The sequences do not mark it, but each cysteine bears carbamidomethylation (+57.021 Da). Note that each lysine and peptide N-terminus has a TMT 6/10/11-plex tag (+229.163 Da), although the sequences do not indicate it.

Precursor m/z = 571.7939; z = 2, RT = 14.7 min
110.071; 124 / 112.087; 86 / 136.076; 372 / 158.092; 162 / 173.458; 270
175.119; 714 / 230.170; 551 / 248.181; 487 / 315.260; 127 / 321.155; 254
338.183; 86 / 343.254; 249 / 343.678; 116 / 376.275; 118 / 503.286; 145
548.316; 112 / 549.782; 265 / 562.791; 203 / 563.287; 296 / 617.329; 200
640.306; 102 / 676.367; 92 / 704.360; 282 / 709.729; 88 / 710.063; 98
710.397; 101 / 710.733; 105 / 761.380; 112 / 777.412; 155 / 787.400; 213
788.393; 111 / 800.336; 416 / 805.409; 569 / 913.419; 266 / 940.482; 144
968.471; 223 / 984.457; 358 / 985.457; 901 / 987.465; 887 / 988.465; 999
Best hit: LCNSTYR - confident
Mods: only the fixed ones | Formula: C45[13C]4H80N13[15N]O15S | Cleavages seen: 6 of 6 | Protein match: Cilia- and flagella-associated protein 95 (CFAP95, Q5VTT2) | Residues: 73-79 | Neutral mass: 1141.573 Da | Residues the ladder does not order: none
Annotated peaks: imm R-17 at 112.09, imm Y at 136.08, y1-17 at 158.09, y1 at 175.12, tag ion at 230.17, a1 at 315.26, y2-17 at 321.16, y2 at 338.18, b1 at 343.25, b2 at 503.29, prec-18(2+) at 562.79, prec-17(2+) at 563.29, b3 at 617.33, y5 at 640.31, a4 at 676.37, b4 at 704.36, a5 at 777.41, b5-18 at 787.40, y6 at 800.34, b5 at 805.41, a6 at 940.48, b6 at 968.47

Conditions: The biological source of the sample is Homo sapiens. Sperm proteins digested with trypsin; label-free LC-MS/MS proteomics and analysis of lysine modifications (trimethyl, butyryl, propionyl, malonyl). Sample details: material: sperm from semen; clinical group: normal. Proteolysis was carried out with trypsin. Acquired on Orbitrap Fusion with HCD.